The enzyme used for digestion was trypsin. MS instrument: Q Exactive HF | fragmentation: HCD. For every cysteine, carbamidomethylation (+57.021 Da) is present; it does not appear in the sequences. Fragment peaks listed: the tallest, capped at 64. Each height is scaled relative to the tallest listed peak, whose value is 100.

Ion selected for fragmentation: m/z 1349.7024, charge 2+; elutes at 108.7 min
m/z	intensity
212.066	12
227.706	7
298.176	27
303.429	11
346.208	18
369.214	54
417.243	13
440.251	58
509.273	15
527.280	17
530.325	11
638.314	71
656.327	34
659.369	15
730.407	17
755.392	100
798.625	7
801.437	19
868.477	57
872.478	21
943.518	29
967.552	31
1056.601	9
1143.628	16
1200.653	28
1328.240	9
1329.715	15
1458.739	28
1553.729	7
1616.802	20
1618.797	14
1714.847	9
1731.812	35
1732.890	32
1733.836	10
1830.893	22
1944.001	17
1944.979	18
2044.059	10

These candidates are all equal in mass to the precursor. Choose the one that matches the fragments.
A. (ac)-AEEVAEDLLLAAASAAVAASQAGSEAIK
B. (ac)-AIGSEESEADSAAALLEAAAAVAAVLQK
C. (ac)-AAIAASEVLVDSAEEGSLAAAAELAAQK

C, (ac)-AAIAASEVLVDSAEEGSLAAAAELAAQK. The number of matched b and y ions is 0 for A, 0 for B and 25 for C.

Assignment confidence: firm, 99%
Annotated peaks:
- b3, 298.176
- y3, 346.208
- b4, 369.214
- y4, 417.243
- b5, 440.251
- b6-H2O, 509.273
- b6, 527.280
- y5, 530.325
- b7-H2O, 638.314
- b7, 656.327
- y6, 659.369
- y7, 730.407
- b8, 755.392
- y8, 801.437
- b9, 868.477
- y9, 872.478
- y10, 943.518
- b10, 967.552
- y11, 1056.601
- y12, 1143.628
- y13, 1200.653
- y14, 1329.715
- y15, 1458.739
- y17, 1616.802
- y18, 1731.812
- y19, 1830.893
- y20, 1944.001